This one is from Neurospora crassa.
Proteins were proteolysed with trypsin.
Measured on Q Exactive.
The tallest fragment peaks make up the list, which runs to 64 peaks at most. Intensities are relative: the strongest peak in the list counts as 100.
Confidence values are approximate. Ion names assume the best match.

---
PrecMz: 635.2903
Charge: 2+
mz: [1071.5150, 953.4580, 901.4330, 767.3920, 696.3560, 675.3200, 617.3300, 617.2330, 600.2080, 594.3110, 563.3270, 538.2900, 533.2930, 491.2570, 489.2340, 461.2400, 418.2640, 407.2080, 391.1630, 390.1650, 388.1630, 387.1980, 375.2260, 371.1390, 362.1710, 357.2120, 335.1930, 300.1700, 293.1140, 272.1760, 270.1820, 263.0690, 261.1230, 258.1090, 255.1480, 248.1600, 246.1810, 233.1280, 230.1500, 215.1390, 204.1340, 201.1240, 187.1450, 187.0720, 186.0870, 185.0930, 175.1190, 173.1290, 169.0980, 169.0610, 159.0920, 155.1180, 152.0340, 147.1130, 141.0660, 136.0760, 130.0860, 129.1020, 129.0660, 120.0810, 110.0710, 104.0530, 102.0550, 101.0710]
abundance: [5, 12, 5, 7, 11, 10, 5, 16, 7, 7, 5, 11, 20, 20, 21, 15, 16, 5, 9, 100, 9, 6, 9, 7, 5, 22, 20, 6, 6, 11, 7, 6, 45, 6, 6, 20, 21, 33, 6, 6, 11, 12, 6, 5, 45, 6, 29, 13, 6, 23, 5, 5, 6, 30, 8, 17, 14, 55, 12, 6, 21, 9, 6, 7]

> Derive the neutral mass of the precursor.
1268.566 Da, calculated as (m/z − 1.00728) × 2.

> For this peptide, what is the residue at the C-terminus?
K, lysine.

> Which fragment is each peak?
immonium Q 101.0710
immonium E 102.0550
immonium M 104.0530
y1-H2O 129.1020
y1-NH3 130.0860
immonium Y 136.0760
y1 147.1130
b2-NH3 169.0610
b2 186.0870
y2-H2O 230.1500
y2 248.1600
int(GEA) 258.1090
y4 418.2640
y5 533.2930
y6 696.3560
y7 767.3920
y9 953.4580

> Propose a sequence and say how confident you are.
GQMGEAYN(+0.98)GITK
Conf.: 99%
Competing matches: none found

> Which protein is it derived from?
DUF8035 domain-containing protein (NCU00627, Q7SI25), residues 336 to 347.

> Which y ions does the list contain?
y1, y2, y4, y5, y6, y7 and y9.

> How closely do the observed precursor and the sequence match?
The mass error is -3.7 ppm, as the calculated m/z is 635.2926.

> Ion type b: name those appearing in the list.
b2.